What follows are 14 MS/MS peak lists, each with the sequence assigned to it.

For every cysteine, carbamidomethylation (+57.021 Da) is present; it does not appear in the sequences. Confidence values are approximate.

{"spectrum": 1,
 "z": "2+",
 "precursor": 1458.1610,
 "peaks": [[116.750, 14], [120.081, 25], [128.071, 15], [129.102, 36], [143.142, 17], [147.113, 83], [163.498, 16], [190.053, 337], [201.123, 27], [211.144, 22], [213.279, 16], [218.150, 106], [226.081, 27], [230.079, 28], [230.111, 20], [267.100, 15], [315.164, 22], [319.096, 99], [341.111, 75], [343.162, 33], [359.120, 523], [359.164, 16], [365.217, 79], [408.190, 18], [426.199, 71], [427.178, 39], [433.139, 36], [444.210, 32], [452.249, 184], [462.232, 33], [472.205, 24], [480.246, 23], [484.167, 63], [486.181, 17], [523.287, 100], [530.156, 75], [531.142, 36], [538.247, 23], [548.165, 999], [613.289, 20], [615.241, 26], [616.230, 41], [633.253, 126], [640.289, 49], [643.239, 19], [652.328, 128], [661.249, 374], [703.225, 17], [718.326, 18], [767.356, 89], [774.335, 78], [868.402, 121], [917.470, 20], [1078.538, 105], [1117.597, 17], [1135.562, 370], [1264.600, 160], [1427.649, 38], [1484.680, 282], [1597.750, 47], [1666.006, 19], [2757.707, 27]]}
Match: (+42.01)-M(+15.99)ENDILDSLNDLGYEGPLTDEASFAK
Match confidence: 0.99
Assigned peaks: y(1) at 147.11; y(2) at 218.15; y(3) at 365.22; y(4) at 452.25; y(5) at 523.29; y(6) at 652.33; y(7) at 767.36; y(8) at 868.40; y(10) at 1078.54; y(11) at 1135.56; y(12) at 1264.60; y(14) at 1484.68; b(1) at 190.05; b(2) at 319.10; b(3) at 433.14; b(4) at 548.17; b(5) at 661.25; b(6) at 774.34; y(1)-H2O at 129.10; y(2)-NH3 at 201.12; b(4)-CH4SO at 484.17; b(4)-H2O at 530.16; b(4)-NH3 at 531.14; b(5)-H2O at 643.24; a(5) at 633.25; internal-PL at 211.14; internal-ND at 230.08; internal-SLN at 315.16; internal-END-H2O at 341.11; internal-NDI at 343.16; internal-END at 359.12; internal-ENDI at 472.21; immonium F at 120.08

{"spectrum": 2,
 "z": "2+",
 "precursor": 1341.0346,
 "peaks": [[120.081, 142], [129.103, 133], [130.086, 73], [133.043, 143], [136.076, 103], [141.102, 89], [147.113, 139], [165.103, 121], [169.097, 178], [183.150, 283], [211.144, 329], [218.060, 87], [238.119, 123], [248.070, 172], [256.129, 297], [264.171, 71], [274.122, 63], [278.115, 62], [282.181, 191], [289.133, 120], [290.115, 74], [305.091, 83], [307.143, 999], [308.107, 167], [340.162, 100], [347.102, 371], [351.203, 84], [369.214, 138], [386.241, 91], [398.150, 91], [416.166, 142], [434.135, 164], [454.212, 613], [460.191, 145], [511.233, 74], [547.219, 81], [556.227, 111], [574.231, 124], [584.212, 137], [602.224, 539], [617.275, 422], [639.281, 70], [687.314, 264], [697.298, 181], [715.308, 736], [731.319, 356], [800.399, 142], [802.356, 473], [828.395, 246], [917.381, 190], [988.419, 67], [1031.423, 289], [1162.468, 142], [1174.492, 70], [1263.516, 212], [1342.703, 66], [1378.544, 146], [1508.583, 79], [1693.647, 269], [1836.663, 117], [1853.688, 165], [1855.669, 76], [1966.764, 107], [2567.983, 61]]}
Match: LPASCGEICGEEDTMNDANYFCK
Match confidence: 0.99
Assigned peaks: y(1) at 147.11; y(2) at 307.14; y(3) at 454.21; y(4) at 617.28; y(5) at 731.32; y(6) at 802.36; y(7) at 917.38; y(8) at 1031.42; y(9) at 1162.47; y(10) at 1263.52; y(11) at 1378.54; y(14) at 1693.65; y(15) at 1853.69; y(16) at 1966.76; y(22) at 2567.98; b(2) at 211.14; b(3) at 282.18; b(4) at 369.21; b(7) at 715.31; b(8) at 828.40; b(9) at 988.42; b(11) at 1174.49; y(1)-H2O at 129.10; y(1)-NH3 at 130.09; y(2)-H2O at 289.13; y(2)-NH3 at 290.12; y(15)-NH3 at 1836.66; b(3)-H2O at 264.17; b(4)-H2O at 351.20; b(5)-H2O at 511.23; b(7)-H2O at 697.30; a(2) at 183.15; a(7) at 687.31; a(8) at 800.40; internal-PA-CO at 141.10; internal-PA at 169.10; internal-CG at 218.06; internal-PAS-H2O at 238.12; internal-SC at 248.07; internal-PAS at 256.13; internal-IC at 274.12; internal-NY at 278.12; internal-SCG at 305.09; internal-FC at 308.11; internal-CGE at 347.10; internal-SCGE at 434.14; internal-PASCGE at 602.22; immonium F at 120.08; immonium C(cam) at 133.04; immonium Y at 136.08

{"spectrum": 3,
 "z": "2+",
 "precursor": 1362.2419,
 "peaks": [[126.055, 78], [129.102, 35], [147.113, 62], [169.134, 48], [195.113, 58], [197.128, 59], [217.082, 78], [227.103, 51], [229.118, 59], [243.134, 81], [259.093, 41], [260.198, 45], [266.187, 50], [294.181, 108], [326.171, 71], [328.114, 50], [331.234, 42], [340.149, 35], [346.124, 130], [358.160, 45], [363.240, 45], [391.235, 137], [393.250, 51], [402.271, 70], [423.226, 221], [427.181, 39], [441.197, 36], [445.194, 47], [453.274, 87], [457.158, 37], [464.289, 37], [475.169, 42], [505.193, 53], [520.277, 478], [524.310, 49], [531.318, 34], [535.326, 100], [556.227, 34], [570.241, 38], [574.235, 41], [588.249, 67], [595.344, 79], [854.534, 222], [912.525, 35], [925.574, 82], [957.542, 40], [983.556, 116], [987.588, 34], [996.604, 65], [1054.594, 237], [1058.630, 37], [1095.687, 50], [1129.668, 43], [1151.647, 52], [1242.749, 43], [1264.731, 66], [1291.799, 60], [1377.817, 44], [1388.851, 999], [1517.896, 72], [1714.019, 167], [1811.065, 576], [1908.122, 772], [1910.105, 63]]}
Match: LESEEVEPPPVEPPVVAAPLLEAAIK
Match confidence: 0.99
Assigned peaks: y(1) at 147.11; y(2) at 260.20; y(3) at 331.23; y(4) at 402.27; y(5) at 531.32; y(8) at 854.53; y(9) at 925.57; y(10) at 996.60; y(11) at 1095.69; y(13) at 1291.80; y(14) at 1388.85; y(15) at 1517.90; y(17) at 1714.02; y(18) at 1811.07; y(19) at 1908.12; b(2) at 243.13; b(5) at 588.25; y(1)-H2O at 129.10; b(4)-H2O at 441.20; b(5)-H2O at 570.24; internal-PV-CO at 169.13; internal-PP at 195.11; internal-PV at 197.13; internal-ES at 217.08; internal-EP at 227.10; internal-EV at 229.12; internal-EE at 259.09; internal-PPV at 294.18; internal-VEP at 326.17; internal-ESE-H2O at 328.11; internal-EEV-H2O at 340.15; internal-ESE at 346.12; internal-EEV at 358.16; internal-PPPV at 391.24; internal-PPVV at 393.25; internal-VEPP at 423.23; internal-SEEV at 445.19; internal-PLLE at 453.27; internal-PPVVA at 464.29; internal-ESEE at 475.17; internal-PPPVE at 520.28; internal-PLLEA at 524.31; internal-PPVVAA at 535.33; internal-PLLEAA at 595.34

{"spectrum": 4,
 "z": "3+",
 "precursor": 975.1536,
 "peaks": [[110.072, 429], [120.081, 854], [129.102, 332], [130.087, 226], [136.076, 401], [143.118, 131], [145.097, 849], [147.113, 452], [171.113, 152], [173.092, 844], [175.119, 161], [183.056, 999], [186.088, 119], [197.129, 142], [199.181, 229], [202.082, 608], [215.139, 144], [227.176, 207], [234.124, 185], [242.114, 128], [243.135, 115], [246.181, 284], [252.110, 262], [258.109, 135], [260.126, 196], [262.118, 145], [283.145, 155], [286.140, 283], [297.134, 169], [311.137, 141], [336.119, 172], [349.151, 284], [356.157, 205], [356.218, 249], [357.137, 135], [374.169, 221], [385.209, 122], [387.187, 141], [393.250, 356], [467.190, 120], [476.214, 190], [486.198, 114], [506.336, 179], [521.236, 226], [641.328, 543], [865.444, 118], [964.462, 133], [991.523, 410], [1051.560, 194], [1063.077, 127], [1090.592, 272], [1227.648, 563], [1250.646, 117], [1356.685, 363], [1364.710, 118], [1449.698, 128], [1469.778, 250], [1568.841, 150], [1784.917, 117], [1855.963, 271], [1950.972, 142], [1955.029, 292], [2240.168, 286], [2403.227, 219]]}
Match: TASNFYDGIVASEVIEHVNNQELFVK
Match confidence: 0.99
Assigned peaks: y(1) at 147.11; y(2) at 246.18; y(3) at 393.25; y(3)++ at 197.13; y(4) at 506.34; y(8) at 991.52; y(9) at 1090.59; y(10) at 1227.65; y(11) at 1356.69; y(12) at 1469.78; y(13) at 1568.84; y(15) at 1784.92; y(16) at 1855.96; y(17) at 1955.03; y(19)++ at 1063.08; y(20) at 2240.17; y(21) at 2403.23; b(2) at 173.09; b(3) at 260.13; b(4) at 374.17; b(5) at 521.24; y(1)-H2O at 129.10; y(1)-NH3 at 130.09; b(3)-H2O at 242.11; b(4)-H2O at 356.16; b(4)-NH3 at 357.14; a(2) at 145.10; internal-GI-CO at 143.12; internal-GI at 171.11; internal-SN at 202.08; internal-IE-CO at 215.14; internal-NF-CO at 234.12; internal-IE at 243.14; internal-QE at 258.11; internal-NF at 262.12; internal-FY-CO at 283.15; internal-DGI at 286.14; internal-FY at 311.14; internal-YDG at 336.12; internal-SNF at 349.15; internal-DGIV at 385.21; internal-VASE at 387.19; internal-NNQE at 486.20; immonium H at 110.07; immonium F at 120.08; immonium Y at 136.08

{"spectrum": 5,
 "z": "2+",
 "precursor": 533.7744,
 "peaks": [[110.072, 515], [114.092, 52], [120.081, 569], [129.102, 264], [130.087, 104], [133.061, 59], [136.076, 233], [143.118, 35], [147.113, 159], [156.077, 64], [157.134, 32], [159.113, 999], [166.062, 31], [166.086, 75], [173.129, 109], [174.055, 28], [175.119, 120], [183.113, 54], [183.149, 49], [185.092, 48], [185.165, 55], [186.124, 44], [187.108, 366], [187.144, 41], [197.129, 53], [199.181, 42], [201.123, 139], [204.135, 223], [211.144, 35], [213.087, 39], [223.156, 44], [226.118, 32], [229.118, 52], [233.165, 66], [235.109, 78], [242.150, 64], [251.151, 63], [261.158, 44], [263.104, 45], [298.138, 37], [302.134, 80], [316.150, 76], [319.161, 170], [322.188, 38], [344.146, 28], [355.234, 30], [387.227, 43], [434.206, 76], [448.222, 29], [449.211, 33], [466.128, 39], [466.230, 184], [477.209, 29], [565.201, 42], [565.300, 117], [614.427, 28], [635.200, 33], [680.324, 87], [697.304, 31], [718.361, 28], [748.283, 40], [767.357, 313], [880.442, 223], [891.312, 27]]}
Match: SVISDVFDGK
Match confidence: 0.99
Assigned peaks: y(1) at 147.11; y(2) at 204.14; y(3) at 319.16; y(4) at 466.23; y(5) at 565.30; y(6) at 680.32; y(7) at 767.36; y(8) at 880.44; b(2) at 187.11; b(4) at 387.23; y(1)-H2O at 129.10; y(1)-NH3 at 130.09; y(2)-H2O at 186.12; y(3)-NH3 at 302.13; y(4)-H2O at 448.22; a(2) at 159.11; internal-IS-CO at 173.13; internal-IS-H2O at 183.11; internal-IS at 201.12; internal-FD-CO at 235.11; internal-FD at 263.10; internal-ISD-H2O at 298.14; internal-ISD at 316.15; immonium F at 120.08

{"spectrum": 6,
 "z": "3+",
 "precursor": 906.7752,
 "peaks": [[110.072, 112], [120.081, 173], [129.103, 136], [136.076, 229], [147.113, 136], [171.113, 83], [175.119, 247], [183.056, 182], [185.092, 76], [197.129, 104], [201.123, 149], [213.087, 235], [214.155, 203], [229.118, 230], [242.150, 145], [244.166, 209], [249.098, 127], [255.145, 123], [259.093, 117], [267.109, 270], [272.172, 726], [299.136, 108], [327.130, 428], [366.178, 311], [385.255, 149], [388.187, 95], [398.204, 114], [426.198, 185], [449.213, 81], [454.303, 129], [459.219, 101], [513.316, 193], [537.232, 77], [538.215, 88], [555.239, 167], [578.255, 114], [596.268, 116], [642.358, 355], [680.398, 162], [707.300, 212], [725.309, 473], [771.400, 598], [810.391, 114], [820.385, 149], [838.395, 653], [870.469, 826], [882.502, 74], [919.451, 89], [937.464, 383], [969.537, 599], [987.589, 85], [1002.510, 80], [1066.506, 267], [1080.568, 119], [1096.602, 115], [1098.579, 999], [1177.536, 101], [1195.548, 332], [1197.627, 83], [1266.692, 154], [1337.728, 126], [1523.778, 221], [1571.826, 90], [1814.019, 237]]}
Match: EHVTEEIVEEPDNVEVVEEQIPR
Match confidence: 0.99
Assigned peaks: y(1) at 175.12; y(2) at 272.17; y(3) at 385.26; y(4) at 513.32; y(5) at 642.36; y(6) at 771.40; y(7) at 870.47; y(8) at 969.54; y(9) at 1098.58; y(13) at 1523.78; b(2) at 267.11; b(3) at 366.18; b(5) at 596.27; b(6) at 725.31; b(7) at 838.40; b(8) at 937.46; b(9) at 1066.51; b(10) at 1195.55; y(2)-NH3 at 255.15; y(9)-H2O at 1080.57; b(2)-H2O at 249.10; b(4)-H2O at 449.21; b(5)-H2O at 578.26; b(6)-H2O at 707.30; b(7)-H2O at 820.39; b(8)-H2O at 919.45; b(10)-H2O at 1177.54; internal-PD-CO at 185.09; internal-VT at 201.12; internal-PD at 213.09; internal-QI-CO at 214.16; internal-VE at 229.12; internal-QI at 242.15; internal-EE at 259.09; internal-PDN at 327.13; internal-PDNV at 426.20; internal-PDNVE at 555.24; immonium H at 110.07

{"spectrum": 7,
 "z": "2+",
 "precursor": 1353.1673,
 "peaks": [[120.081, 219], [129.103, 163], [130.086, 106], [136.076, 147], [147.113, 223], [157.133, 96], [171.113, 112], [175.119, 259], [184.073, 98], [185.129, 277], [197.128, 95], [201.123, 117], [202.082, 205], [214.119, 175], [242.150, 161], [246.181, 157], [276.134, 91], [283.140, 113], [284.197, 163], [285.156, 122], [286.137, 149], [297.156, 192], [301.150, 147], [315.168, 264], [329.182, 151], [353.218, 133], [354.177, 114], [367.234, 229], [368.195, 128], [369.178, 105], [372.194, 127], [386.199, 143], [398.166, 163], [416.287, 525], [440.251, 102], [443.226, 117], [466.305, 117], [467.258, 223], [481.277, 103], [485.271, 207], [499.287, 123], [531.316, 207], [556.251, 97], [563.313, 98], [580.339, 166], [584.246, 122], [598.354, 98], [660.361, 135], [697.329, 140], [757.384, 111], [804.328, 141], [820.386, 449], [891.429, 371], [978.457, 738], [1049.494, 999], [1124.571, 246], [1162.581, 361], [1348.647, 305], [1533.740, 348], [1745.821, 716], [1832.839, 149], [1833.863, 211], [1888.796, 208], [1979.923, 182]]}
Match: LAVNSLQFSPDGQWIASACEDGLVK
Match confidence: 0.99
Assigned peaks: y(1) at 147.11; y(2) at 246.18; y(4) at 416.29; y(5) at 531.32; y(6) at 660.36; y(7) at 820.39; y(8) at 891.43; y(9) at 978.46; y(10) at 1049.49; y(11) at 1162.58; y(12) at 1348.65; y(14) at 1533.74; y(16) at 1745.82; y(17) at 1832.84; y(18) at 1979.92; b(2) at 185.13; b(3) at 284.20; b(5) at 485.27; b(6) at 598.35; y(1)-H2O at 129.10; y(1)-NH3 at 130.09; b(5)-H2O at 467.26; b(6)-H2O at 580.34; a(2) at 157.13; internal-AV at 171.11; internal-NS-H2O at 184.07; internal-SL at 201.12; internal-NS at 202.08; internal-VN at 214.12; internal-LQ at 242.15; internal-QF at 276.13; internal-VNS-H2O at 283.14; internal-AVN at 285.16; internal-NSL-H2O at 297.16; internal-VNS at 301.15; internal-NSL at 315.17; internal-SLQ at 329.18; internal-PDGQ at 398.17; internal-NSLQ at 443.23; internal-PDGQW at 584.25; internal-PDGQWI at 697.33; immonium F at 120.08

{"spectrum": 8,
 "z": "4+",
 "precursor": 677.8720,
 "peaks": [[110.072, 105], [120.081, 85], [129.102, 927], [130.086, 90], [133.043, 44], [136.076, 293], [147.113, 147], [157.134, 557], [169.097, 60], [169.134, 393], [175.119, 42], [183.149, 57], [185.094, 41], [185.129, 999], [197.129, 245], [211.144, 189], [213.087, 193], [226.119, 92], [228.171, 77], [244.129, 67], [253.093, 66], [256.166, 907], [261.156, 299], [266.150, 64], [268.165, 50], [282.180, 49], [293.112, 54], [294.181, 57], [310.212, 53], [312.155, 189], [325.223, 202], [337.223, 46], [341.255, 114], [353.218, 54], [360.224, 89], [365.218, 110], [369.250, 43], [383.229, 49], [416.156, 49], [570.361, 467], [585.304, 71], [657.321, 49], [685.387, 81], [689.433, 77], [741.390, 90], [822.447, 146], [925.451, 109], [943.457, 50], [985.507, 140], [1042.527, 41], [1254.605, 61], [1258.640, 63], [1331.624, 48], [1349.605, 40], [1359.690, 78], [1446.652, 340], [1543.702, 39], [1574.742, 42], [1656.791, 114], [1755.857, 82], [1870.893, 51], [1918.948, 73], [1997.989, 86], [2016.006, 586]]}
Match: IAALPVKPPAVYETSSVYHDPLVNK
Match confidence: 0.99
Assigned peaks: y(1) at 147.11; y(2) at 261.16; y(3) at 360.22; y(5) at 570.36; y(6) at 685.39; y(7) at 822.45; y(8) at 985.51; y(11) at 1258.64; y(12) at 1359.69; y(17) at 1918.95; y(18) at 2016.01; b(2) at 185.13; b(3) at 256.17; b(4) at 369.25; y(1)-H2O at 129.10; y(1)-NH3 at 130.09; y(2)-NH3 at 244.13; y(18)-H2O at 1997.99; a(2) at 157.13; a(3) at 228.17; a(4) at 341.26; internal-PA at 169.10; internal-PV-CO at 169.13; internal-LP-CO at 183.15; internal-DP-CO at 185.09; internal-PV at 197.13; internal-LP at 211.14; internal-DP at 213.09; internal-HD at 253.09; internal-PPA at 266.15; internal-PAV at 268.17; internal-ALP at 282.18; internal-YE at 293.11; internal-LPV at 310.21; internal-PVK at 325.22; internal-AALP at 353.22; internal-PPAV at 365.22; internal-YHD at 416.16; internal-PPAVYE at 657.32; immonium H at 110.07; immonium Y at 136.08

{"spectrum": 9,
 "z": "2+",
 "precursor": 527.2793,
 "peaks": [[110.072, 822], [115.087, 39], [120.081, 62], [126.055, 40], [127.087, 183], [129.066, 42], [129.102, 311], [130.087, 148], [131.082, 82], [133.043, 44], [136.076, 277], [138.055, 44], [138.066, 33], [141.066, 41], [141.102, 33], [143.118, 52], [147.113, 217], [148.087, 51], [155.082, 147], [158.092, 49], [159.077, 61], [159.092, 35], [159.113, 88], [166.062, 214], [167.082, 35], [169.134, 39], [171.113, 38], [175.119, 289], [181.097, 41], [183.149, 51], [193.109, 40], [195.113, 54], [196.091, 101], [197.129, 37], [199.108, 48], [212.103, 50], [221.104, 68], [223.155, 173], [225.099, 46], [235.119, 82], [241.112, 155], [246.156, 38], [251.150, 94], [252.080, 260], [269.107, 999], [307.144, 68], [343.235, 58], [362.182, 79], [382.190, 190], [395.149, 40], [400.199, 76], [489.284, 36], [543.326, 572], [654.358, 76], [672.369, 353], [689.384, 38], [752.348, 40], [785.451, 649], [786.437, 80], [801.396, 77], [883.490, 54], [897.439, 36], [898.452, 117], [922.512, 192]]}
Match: MHIEPTVAR
Match confidence: 0.99
Assigned peaks: y(1) at 175.12; y(2) at 246.16; y(5) at 543.33; y(6) at 672.37; y(7) at 785.45; y(8) at 922.51; b(2) at 269.11; b(3) at 382.19; y(1)-NH3 at 158.09; y(6)-H2O at 654.36; a(2) at 241.11; internal-VA-CO at 143.12; internal-VA at 171.11; internal-PT-H2O at 181.10; internal-PT at 199.11; internal-HI-CO at 223.16; internal-HI at 251.15; immonium H at 110.07

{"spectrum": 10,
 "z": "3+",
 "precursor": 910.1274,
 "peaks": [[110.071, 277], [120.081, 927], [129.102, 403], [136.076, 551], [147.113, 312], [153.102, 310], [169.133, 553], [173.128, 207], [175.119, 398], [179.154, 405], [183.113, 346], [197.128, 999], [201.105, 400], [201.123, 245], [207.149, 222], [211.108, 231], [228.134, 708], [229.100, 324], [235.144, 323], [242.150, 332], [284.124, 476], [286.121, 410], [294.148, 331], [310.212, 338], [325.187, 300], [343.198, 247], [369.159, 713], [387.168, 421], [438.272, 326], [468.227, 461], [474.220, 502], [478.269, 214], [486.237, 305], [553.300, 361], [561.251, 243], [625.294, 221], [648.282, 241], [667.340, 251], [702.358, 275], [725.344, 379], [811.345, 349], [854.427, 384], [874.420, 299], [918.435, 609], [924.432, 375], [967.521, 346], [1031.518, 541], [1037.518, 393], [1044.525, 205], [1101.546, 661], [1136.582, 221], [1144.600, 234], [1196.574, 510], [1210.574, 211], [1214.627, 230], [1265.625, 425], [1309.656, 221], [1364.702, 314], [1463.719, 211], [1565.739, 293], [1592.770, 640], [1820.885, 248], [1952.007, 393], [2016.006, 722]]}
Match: LNPMGTVPVLQDGDFIISESHAIM(+15.99)K
Match confidence: 0.90
Assigned peaks: y(1) at 147.11; y(2) at 294.15; y(4) at 478.27; y(6) at 702.36; y(8) at 918.44; y(9) at 1031.52; y(10) at 1144.60; y(13) at 1463.72; y(18) at 2016.01; b(2) at 228.13; b(3) at 325.19; y(1)-H2O at 129.10; y(9)-CH4SO at 967.52; y(18)-CH4SO at 1952.01; b(2)-NH3 at 211.11; internal-PMG at 286.12; internal-PVL at 310.21; internal-PMGT at 387.17; internal-PVLQ at 438.27; internal-PMGTV at 486.24; internal-PVLQD at 553.30; immonium H at 110.07; immonium F at 120.08

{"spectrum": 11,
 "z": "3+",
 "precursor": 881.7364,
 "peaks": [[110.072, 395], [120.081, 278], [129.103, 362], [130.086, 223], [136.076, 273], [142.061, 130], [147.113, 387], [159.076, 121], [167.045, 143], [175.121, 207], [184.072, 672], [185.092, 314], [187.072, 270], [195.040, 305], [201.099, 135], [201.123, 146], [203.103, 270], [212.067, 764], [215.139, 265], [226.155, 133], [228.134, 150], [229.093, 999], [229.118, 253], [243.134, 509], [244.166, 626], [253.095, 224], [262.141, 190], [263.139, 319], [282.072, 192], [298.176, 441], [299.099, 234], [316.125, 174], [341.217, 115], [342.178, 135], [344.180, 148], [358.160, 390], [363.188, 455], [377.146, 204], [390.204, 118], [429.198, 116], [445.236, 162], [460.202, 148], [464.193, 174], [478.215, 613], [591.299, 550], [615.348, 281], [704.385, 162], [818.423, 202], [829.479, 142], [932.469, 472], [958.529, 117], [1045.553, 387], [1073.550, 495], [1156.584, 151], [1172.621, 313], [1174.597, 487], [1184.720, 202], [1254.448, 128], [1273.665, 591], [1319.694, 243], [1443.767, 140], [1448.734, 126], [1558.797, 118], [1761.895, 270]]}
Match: NNSGNDGAAM(+15.99)HDAVVELNNLLDTDK
Match confidence: 0.99
Assigned peaks: y(1) at 147.11; y(2) at 262.14; y(3) at 363.19; y(4) at 478.22; y(5) at 591.30; y(6) at 704.39; y(7) at 818.42; y(8) at 932.47; y(9) at 1045.55; y(10) at 1174.60; y(11) at 1273.67; y(13) at 1443.77; y(14) at 1558.80; b(2) at 229.09; b(3) at 316.13; y(1)-H2O at 129.10; y(1)-NH3 at 130.09; y(4)-H2O at 460.20; y(6)-NH3++ at 344.18; y(10)-H2O at 1156.58; b(2)-NH3 at 212.07; b(3)-NH3 at 299.10; b(13)-NH3 at 1254.45; a(2) at 201.10; internal-DA-CO at 159.08; internal-DA at 187.07; internal-VE-CO at 201.12; internal-EL-CO at 215.14; internal-LN at 228.13; internal-VE at 229.12; internal-EL at 243.13; internal-HD at 253.10; internal-NLL at 341.22; internal-LNN at 342.18; immonium H at 110.07

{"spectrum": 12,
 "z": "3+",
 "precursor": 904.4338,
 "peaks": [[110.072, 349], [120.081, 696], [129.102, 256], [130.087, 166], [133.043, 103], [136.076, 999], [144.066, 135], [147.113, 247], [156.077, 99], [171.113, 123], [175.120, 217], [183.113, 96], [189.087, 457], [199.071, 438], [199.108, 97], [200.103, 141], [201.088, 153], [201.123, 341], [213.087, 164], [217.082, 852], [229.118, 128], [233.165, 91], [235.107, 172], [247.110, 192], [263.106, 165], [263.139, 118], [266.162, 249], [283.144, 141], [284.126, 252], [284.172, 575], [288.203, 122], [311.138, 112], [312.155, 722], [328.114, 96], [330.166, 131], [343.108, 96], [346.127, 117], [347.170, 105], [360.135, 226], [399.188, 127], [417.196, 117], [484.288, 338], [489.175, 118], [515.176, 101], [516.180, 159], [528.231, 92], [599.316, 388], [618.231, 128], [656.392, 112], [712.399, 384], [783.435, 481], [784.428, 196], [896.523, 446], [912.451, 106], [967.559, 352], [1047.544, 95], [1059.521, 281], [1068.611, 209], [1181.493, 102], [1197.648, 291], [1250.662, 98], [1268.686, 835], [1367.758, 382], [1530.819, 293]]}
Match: DTLSEECAQFYVAETALAIDSIHK
Match confidence: 0.99
Assigned peaks: y(1) at 147.11; y(2) at 284.17; y(4) at 484.29; y(5) at 599.32; y(6) at 712.40; y(7) at 783.44; y(8) at 896.52; y(9) at 967.56; y(10) at 1068.61; y(11) at 1197.65; y(12) at 1268.69; y(13) at 1367.76; y(14) at 1530.82; b(2) at 217.08; b(3) at 330.17; b(4) at 417.20; y(1)-H2O at 129.10; y(1)-NH3 at 130.09; y(2)-H2O at 266.16; b(2)-H2O at 199.07; b(3)-H2O at 312.16; b(4)-H2O at 399.19; b(5)-H2O at 528.23; a(2) at 189.09; internal-VA at 171.11; internal-LS-H2O at 183.11; internal-AQ at 200.10; internal-AE at 201.09; internal-LS at 201.12; internal-ID at 229.12; internal-YV at 263.14; internal-FY-CO at 283.14; internal-FY at 311.14; internal-SEE-H2O at 328.11; internal-SEE at 346.13; internal-AQF at 347.17; internal-CAQ at 360.14; internal-ECAQ at 489.18; immonium H at 110.07; immonium F at 120.08; immonium C(cam) at 133.04; immonium Y at 136.08

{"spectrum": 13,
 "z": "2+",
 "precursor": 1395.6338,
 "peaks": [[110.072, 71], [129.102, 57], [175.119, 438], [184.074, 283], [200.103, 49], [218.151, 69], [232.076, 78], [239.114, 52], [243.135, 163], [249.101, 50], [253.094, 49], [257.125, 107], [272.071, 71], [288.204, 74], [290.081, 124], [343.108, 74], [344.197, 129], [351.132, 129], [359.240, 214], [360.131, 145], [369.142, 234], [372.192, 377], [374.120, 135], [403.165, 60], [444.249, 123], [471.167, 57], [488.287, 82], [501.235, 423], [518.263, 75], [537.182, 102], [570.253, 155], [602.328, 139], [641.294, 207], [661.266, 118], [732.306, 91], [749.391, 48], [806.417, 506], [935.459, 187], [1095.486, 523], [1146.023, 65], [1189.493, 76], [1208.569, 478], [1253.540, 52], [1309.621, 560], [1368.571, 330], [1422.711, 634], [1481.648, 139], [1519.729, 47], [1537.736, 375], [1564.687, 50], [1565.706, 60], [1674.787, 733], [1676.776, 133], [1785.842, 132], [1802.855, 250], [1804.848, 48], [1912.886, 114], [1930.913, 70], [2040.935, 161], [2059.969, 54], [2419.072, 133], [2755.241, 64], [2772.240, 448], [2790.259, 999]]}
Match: (-17.03)-QFIECAQQQHDLTLCEGFNEALR
Match confidence: 0.99
Assigned peaks: y(1) at 175.12; y(2) at 288.20; y(3) at 359.24; y(4) at 488.29; y(5) at 602.33; y(6) at 749.39; y(7) at 806.42; y(8) at 935.46; y(9) at 1095.49; y(10) at 1208.57; y(11) at 1309.62; y(12) at 1422.71; y(13) at 1537.74; y(14) at 1674.79; y(15) at 1802.86; y(16) at 1930.91; y(20) at 2419.07; b(3) at 372.19; b(4) at 501.24; b(5) at 661.27; b(6) at 732.31; b(10) at 1253.54; b(11) at 1368.57; b(12) at 1481.65; y(13)-H2O at 1519.73; y(15)-NH3 at 1785.84; y(16)-H2O at 1912.89; y(17)-H2O at 2040.94; b(13)-H2O at 1564.69; a(3) at 344.20; parent at 2790.26; internal-AQ at 200.10; internal-CA at 232.08; internal-IE at 243.14; internal-HD at 253.09; internal-QQ at 257.13; internal-EC-H2O at 272.07; internal-EC at 290.08; internal-CAQ at 360.13; internal-IEC at 403.17; immonium H at 110.07

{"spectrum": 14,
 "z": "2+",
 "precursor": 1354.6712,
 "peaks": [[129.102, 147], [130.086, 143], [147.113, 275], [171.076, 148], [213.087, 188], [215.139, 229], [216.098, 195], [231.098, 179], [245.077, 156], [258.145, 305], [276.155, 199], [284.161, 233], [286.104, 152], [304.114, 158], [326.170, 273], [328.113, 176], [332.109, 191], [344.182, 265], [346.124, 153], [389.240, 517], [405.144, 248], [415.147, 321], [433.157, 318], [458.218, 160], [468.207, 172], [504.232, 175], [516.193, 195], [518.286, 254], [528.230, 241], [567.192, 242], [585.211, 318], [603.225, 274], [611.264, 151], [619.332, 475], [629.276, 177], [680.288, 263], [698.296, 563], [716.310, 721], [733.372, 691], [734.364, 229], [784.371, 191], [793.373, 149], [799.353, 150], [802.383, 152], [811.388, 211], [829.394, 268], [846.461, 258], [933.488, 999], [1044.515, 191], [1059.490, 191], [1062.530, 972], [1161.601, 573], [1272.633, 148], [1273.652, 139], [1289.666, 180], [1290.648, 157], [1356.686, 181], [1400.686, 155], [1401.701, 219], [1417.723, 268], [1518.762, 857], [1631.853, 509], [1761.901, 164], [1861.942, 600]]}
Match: LSTSDETITELTQQVESLNTELEK
Match confidence: 0.99
Assigned peaks: y(1) at 147.11; y(2) at 276.16; y(3) at 389.24; y(4) at 518.29; y(5) at 619.33; y(6) at 733.37; y(7) at 846.46; y(8) at 933.49; y(9) at 1062.53; y(10) at 1161.60; y(11) at 1289.67; y(12) at 1417.72; y(13) at 1518.76; y(14) at 1631.85; y(16) at 1861.94; b(5) at 504.23; y(1)-H2O at 129.10; y(1)-NH3 at 130.09; y(2)-H2O at 258.15; y(9)-H2O at 1044.52; y(11)-NH3 at 1272.63; y(12)-NH3 at 1400.69; b(3)-H2O at 284.16; b(7)-H2O at 716.31; b(8)-H2O at 829.39; b(10)-H2O at 1059.49; internal-ET-H2O at 213.09; internal-TI at 215.14; internal-NT at 216.10; internal-ET at 231.10; internal-DE at 245.08; internal-TSD-H2O at 286.10; internal-TSD at 304.11; internal-ETI-H2O at 326.17; internal-DET-H2O at 328.11; internal-SDE at 332.11; internal-ETI at 344.18; internal-DET at 346.12; internal-TSDE at 433.16; y(12)-NH3 M+1 at 1401.70

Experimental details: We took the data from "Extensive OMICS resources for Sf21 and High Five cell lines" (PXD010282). The study covers Spodoptera frugiperda and Trichoplusia ni. The proteins underwent trypsin digestion. Note that fragments of known charge are reported as if singly charged.